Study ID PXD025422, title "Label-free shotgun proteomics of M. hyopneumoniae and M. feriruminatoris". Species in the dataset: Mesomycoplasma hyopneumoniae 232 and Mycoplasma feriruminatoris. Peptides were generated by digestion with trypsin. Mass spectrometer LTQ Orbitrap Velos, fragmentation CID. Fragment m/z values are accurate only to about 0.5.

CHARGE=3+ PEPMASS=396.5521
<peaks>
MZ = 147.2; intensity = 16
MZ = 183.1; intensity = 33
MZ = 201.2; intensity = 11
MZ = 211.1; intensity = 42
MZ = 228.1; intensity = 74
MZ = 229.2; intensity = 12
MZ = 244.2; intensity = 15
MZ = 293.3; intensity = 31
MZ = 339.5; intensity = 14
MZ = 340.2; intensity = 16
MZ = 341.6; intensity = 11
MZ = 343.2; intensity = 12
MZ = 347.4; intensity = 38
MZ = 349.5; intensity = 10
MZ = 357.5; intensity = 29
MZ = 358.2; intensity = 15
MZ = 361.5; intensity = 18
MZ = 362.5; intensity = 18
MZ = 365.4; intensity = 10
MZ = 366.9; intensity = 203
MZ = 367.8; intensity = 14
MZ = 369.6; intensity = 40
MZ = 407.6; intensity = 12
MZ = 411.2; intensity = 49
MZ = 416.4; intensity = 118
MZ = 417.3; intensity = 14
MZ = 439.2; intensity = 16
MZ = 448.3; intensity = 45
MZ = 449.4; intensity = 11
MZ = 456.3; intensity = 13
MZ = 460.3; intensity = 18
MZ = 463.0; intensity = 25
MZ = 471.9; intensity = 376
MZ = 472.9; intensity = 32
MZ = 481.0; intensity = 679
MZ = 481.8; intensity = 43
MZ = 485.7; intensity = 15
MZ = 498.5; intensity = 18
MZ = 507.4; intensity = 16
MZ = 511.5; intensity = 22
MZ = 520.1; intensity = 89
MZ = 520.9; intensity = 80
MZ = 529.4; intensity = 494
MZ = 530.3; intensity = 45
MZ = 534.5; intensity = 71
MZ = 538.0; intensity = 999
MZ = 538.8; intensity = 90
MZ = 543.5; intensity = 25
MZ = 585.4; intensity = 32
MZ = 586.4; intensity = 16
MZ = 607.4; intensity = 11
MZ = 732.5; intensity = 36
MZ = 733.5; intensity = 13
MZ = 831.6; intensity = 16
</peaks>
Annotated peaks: 448.3 is y4, 732.5 is y6, 366.9 is y6(2+), 416.4 is y7(2+), 481.0 is y8(2+), 538.0 is y9(2+), 228.1 is b2, 471.9 is y8-H2O(2+), 211.1 is b2-NH3, 449.4 is y4 isotope, 733.5 is y6 isotope
Peptide: LNEVFHSTLK (high)
PTMs: none
Molecular formula: C54H86N14O16
Calculated monoisotopic mass: 1186.6346 Da
Precursor error: -0.1 ppm
Matched intensity: 62%
Backbone bonds with an ion: 5 of 9
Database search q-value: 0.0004
From protein: Trigger factor (tig, Q601G9)
Measured neutral mass: 1186.634 Da
Order not shown by the fragments: F5-H6, S7-K10